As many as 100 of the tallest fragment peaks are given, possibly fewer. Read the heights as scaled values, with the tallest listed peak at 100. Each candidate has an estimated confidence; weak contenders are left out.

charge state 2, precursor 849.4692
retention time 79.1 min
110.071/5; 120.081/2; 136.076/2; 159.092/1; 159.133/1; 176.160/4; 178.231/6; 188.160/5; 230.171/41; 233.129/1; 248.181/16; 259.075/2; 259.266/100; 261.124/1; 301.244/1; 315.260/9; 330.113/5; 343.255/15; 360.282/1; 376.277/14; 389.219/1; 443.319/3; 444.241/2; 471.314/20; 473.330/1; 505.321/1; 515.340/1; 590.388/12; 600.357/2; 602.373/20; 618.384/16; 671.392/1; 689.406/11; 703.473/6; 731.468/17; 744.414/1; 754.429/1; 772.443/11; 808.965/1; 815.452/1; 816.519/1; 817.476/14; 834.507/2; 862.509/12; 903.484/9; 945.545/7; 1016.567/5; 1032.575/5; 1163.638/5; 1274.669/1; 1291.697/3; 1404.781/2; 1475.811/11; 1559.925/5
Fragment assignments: 376.277 = y1, 505.321 = y2, 602.373 = y3, 689.406 = y4, 343.255 = b1, 471.314 = b2, 618.384 = b3, 731.468 = b4, 862.509 = b5, 671.392 = y4-H2O, 772.443 = y5-CH4SO, 903.484 = y6-CH4SO, 1016.567 = y7-CH4SO, 1163.638 = y8-CH4SO, 1291.697 = y9-CH4SO, 945.545 = b6-CH4SO, 1032.575 = b7-CH4SO, 315.260 = a1, 443.319 = a2, 590.388 = a3, 703.473 = a4, 817.476 = prec-CH4SO++, 389.219 = int QFL, 120.081 = immonium F, 230.171 = tag ion
Interpretation: [TMT6plex]-LQFLMM[Oxidation]SPEK[TMT6plex] [confident]
Modifications: a TMT 6/10/11-plex tag on the N-terminus, oxidation on M6 and a TMT 6/10/11-plex tag on K10
Formula: C71[13C]8H130N14[15N]2O20S2
Calculated monoisotopic mass: 1696.9298 Da
Error: -3.5 ppm
Share of listed intensity explained: 58%
Bonds covered: 9 of 9
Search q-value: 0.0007

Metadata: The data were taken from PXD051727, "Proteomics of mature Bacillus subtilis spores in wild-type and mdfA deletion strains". Source species: Bacillus subtilis PY79. The sample: strain: PY79; material: mature spores; extract: high pH reversed-phase peptide fraction; fraction: 7. Protein digestion was performed with trypsin. The instrument in this experiment was Orbitrap Fusion.